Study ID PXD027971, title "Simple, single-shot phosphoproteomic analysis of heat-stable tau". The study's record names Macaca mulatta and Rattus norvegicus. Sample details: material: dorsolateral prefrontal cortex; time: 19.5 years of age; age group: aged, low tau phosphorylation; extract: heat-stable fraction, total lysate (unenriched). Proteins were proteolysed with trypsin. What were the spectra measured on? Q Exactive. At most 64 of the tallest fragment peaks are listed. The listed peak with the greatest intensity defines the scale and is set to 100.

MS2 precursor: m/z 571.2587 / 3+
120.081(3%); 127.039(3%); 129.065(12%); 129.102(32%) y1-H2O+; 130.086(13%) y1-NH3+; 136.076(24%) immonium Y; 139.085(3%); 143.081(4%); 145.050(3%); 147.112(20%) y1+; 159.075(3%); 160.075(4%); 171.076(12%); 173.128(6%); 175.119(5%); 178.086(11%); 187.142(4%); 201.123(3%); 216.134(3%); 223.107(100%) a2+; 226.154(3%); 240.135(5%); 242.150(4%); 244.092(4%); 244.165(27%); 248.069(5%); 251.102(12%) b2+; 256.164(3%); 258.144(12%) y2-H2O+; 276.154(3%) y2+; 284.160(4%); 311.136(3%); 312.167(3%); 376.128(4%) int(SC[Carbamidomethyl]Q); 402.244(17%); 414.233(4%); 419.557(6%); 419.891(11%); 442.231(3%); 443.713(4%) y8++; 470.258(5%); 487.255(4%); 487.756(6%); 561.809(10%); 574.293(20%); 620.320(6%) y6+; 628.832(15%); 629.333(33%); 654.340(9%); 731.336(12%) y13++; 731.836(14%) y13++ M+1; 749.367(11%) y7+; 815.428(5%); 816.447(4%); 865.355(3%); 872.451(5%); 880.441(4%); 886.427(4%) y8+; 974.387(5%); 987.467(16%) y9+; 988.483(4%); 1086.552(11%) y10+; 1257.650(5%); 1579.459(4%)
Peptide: SYSC[Carbamidomethyl]QVTHEGSTVEK - 0.99
PTMs: carbamidomethylation on C4 | Formula: C70H110N20O28S | Precursor error: +1.4 ppm | Explained intensity: 48% | Cleavages seen: 8 of 14 | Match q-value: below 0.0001 | Observed mass: 1710.754 Da